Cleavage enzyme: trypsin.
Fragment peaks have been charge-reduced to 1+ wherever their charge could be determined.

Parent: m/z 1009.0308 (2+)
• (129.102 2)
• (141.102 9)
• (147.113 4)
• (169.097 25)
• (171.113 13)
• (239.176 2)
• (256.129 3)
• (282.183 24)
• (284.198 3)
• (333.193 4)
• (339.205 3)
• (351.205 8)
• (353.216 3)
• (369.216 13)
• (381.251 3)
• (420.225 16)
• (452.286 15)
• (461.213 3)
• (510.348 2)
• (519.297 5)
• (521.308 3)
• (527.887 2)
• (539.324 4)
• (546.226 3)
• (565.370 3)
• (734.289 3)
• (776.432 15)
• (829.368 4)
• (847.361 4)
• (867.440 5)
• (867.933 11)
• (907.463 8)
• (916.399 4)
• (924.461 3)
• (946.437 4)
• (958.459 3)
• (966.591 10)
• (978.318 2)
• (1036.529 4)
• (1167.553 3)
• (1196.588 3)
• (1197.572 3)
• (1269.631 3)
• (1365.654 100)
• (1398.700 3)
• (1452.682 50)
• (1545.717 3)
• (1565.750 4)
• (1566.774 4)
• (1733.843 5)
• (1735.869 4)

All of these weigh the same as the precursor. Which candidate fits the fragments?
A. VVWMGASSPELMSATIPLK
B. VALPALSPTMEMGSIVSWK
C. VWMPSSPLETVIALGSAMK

B.

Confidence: 0.99
Assignments: 129.10 [y1-H2O], 141.10 [int PA-CO], 147.11 [y1], 169.10 [int PA], 171.11 [b2], 282.18 [int ALP], 284.20 [b3], 333.19 [y2], 353.22 [int ALPA], 369.22 [int PALS], 381.25 [b4], 420.23 [y3], 452.29 [b5], 519.30 [y4], 565.37 [b6], 776.43 [y7], 867.44 [y16++], 907.46 [y8], 1036.53 [y9], 1167.55 [y10], 1365.65 [y12], 1452.68 [y13], 1565.75 [y14], 1733.84 [y16]